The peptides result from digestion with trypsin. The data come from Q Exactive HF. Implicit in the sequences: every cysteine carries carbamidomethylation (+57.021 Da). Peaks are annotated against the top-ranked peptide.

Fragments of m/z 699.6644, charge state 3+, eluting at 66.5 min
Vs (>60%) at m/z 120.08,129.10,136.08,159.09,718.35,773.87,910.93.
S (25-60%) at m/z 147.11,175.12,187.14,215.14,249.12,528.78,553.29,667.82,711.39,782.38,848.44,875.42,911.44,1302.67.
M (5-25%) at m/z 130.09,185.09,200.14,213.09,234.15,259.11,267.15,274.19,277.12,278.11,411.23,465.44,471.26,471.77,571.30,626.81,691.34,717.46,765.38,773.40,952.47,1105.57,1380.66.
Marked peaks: 175.12 is y1 +R, 471.26 is y8++, 528.78 is y9++ +D, 667.82 is y11++ +YD, 718.35 is y12++ +T, 782.38 is y13++ +Q, 875.42 is y14++ +W, 910.93 is y15++ +A, 277.12 is b2 +EF, 773.87 is y13-NH3++, 259.11 is b2-H2O, 249.12 is a2, 120.08 is imm F, 136.08 is imm Y, 159.09 is imm W
Top candidate: EFAWQTYDDRISQQPGR
ID confidence: 0.99
Elemental formula: C92H133N27O30
Calculated monoisotopic mass: 2095.9712 Da
Precursor neutral mass: 2095.971 Da